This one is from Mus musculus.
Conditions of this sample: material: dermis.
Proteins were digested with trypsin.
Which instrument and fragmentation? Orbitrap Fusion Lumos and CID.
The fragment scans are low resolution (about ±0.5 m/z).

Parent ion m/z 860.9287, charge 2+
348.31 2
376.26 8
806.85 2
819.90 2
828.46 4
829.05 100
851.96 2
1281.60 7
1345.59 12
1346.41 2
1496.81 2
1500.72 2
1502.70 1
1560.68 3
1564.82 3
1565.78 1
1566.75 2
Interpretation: [TMTpro]-APSTYGGM[Oxidation]SVTSSR (0.60)
Peak identities: 1345.59 y(13); 376.26 b(1); 348.31 a(1); 851.96 precursor-H2O++; 1346.41 y(13) 13C